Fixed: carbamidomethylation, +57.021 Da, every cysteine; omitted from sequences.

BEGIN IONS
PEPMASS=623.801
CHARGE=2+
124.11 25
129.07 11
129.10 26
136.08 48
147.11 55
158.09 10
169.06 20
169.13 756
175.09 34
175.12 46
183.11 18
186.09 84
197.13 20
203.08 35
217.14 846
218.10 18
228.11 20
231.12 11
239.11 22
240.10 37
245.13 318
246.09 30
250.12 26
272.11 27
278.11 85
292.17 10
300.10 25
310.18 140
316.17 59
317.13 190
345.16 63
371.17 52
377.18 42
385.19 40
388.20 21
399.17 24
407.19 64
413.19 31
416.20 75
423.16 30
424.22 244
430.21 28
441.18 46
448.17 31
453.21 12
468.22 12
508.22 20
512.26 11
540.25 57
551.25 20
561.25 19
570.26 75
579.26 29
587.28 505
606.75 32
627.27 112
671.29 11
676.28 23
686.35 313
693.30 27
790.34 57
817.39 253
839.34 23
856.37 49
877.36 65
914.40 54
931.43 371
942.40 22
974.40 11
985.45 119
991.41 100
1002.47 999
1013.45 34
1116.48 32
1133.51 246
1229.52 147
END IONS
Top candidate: LMANMVYNYK
Chance of being right: 0.99
PTMs: none | Explained intensity: 74% | Backbone bonds with an ion: 9 of 9 | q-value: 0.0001 | Observed mass: 1245.587 Da
Fragment annotation:
y8 1002.47
a2 217.14
y4 587.28
y7 931.43
b2 245.13
y5 686.35
y6 817.39
y9 1133.51
y3 424.22
internal MAN 317.13
y2 310.18
y8-NH3 985.45
internal YN 278.11
internal AN 186.09
y4-NH3 570.26
internal ANMV 416.20
y3-NH3 407.19
internal NMV 345.16
b3 316.17
internal VYNY 540.25
y1 147.11
y7-NH3 914.40
imm(Y) 136.08
internal YNY 441.18
internal VYN 377.18
internal MA 203.08
internal MA-CO 175.09
y9-NH3 1116.48
internal MANM 448.17
b4-NH3 413.19
internal NM 246.09
b4 430.21
y1-H2O 129.10
internal YN-CO 250.12
internal NMVY 508.22
internal NM-CO 218.10
internal MV 231.12
y2-H2O 292.17
internal AN-CO 158.09

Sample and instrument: Species in the dataset: Spodoptera frugiperda and Trichoplusia ni. Sample details: strain: High Five; material: cells; extract: tryptic peptides, high pH reversed-phase prefractionated; method: MaxQuant Andromeda peak list, HCD FTMS. Proteins were digested with trypsin. Note that fragments of known charge are reported as if singly charged.